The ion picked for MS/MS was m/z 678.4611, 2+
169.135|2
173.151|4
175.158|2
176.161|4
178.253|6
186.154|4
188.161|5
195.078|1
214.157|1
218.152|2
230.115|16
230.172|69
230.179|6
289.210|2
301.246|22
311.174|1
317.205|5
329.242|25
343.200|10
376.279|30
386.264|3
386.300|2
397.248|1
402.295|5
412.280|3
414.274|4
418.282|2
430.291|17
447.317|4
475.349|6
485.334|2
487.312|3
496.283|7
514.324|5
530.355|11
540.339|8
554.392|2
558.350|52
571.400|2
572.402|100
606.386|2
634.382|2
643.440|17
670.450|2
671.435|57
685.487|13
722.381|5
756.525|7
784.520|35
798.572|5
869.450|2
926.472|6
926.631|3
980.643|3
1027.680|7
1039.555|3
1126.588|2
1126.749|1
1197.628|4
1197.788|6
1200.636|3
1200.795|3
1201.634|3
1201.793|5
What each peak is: {"int(TQ)": 230.115, "tag ion": 230.172, "a1": 301.246, "b1": 329.242, "int(TQL)": 343.200, "y1": 376.279, "a2": 402.295, "b2-H2O": 412.280, "b2": 430.291, "y2": 475.349, "a3": 530.355, "b3-H2O": 540.339, "y3-H2O": 554.392, "b3": 558.350, "y3": 572.402, "a4": 643.440, "b4": 671.435, "y4": 685.487, "a5": 756.525, "b5": 784.520, "y5": 798.572, "y6": 926.631, "b7": 980.643, "y7": 1027.680}
Rank 1: (tmt)-VTQLIPVK(tmt)
Confidence in the match: firm
Elemental formula: C58[13C]8H116N12[15N]2O15
Intensity explained: 80%
Cleavages seen: 7 of 7
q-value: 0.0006
Species: Desulfitobacterium hafniense
Order taken from the database: none

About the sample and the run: The origin of the sample is Desulfitobacterium hafniense DCB-2. The protease used was trypsin. Precursors were fragmented using HCD; instrument: Orbitrap Fusion Lumos.